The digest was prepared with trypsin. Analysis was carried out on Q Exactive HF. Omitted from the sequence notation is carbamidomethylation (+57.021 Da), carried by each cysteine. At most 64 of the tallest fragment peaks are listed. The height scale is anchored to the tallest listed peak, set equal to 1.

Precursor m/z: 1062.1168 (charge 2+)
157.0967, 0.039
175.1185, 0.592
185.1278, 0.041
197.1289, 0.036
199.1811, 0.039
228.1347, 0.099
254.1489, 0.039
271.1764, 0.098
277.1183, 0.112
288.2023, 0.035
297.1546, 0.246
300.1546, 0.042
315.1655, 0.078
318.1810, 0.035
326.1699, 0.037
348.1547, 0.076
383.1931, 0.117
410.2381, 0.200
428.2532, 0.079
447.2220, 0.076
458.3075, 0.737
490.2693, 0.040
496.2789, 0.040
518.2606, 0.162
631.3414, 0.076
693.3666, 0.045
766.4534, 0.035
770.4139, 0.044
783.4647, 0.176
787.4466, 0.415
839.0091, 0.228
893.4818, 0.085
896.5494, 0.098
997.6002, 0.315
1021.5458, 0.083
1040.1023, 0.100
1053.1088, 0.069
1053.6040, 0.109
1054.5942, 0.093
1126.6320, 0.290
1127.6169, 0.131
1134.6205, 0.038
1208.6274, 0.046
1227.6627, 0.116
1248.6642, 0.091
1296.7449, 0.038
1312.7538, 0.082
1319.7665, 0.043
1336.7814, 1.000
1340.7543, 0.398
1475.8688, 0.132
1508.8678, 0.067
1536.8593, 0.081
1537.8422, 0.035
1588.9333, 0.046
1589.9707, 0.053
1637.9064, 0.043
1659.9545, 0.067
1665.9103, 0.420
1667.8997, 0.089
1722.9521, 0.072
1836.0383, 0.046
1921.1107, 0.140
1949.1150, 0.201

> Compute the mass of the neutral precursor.
By the relation M = (m/z − 1.00728) × 2, M is 2122.219 Da.

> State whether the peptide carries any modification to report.
No, there is none to report.

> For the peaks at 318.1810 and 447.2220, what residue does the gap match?
The spacing comes out at 129.0410. That corresponds to glutamate (E), residue mass 129.0426.

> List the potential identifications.
GIFEALRPLETLPVEGLIR
Estimated confidence: 0.99
Runners-up: none in contention

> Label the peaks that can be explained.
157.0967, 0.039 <?>
175.1185, 0.592 <y1>
185.1278, 0.041 <int. AL>
197.1289, 0.036 <int. PV>
199.1811, 0.039 <?>
228.1347, 0.099 <?>
254.1489, 0.039 <?>
271.1764, 0.098 <y2-NH3>
277.1183, 0.112 <int. FE>
288.2023, 0.035 <y2>
297.1546, 0.246 <?>
300.1546, 0.042 <int. EGL>
315.1655, 0.078 <?>
318.1810, 0.035 <b3>
326.1699, 0.037 <int. PVE>
348.1547, 0.076 <int. FEA>
383.1931, 0.117 <int. PVEG>
410.2381, 0.200 <?>
428.2532, 0.079 <?>
447.2220, 0.076 <b4>
458.3075, 0.737 <y4>
490.2693, 0.040 <?>
496.2789, 0.040 <int. PVEGL>
518.2606, 0.162 <b5>
631.3414, 0.076 <b6>
693.3666, 0.045 <?>
766.4534, 0.035 <y7-NH3>
770.4139, 0.044 <b7-NH3>
783.4647, 0.176 <y7>
787.4466, 0.415 <b7>
839.0091, 0.228 <y15++>
893.4818, 0.085 <?>
896.5494, 0.098 <y8>
997.6002, 0.315 <b9>
1021.5458, 0.083 <?>
1040.1023, 0.100 <?>
1053.1088, 0.069 <prec-H2O++>
1053.6040, 0.109 <prec-NH3++>
1054.5942, 0.093 <?>
1126.6320, 0.290 <b10>
1127.6169, 0.131 <?>
1134.6205, 0.038 <?>
1208.6274, 0.046 <?>
1227.6627, 0.116 <b11>
1248.6642, 0.091 <?>
1296.7449, 0.038 <?>
1312.7538, 0.082 <a12>
1319.7665, 0.043 <y12-NH3>
1336.7814, 1.000 <y12>
1340.7543, 0.398 <b12>
1475.8688, 0.132 <y13-NH3>
1508.8678, 0.067 <?>
1536.8593, 0.081 <b14>
1537.8422, 0.035 <?>
1588.9333, 0.046 <y14-NH3>
1589.9707, 0.053 <?>
1637.9064, 0.043 <?>
1659.9545, 0.067 <y15-NH3>
1665.9103, 0.420 <b15>
1667.8997, 0.089 <?>
1722.9521, 0.072 <b16>
1836.0383, 0.046 <b17>
1921.1107, 0.140 <a18>
1949.1150, 0.201 <b18>

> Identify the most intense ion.
At m/z 1336.7814 the ion is y12, which denotes the last 12 residues (PLETLPVEGLIR), charge 1+.

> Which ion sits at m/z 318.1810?
The peak at m/z 318.1810 comes from b3, that is, the first 3 residues (GIF), charge 1+.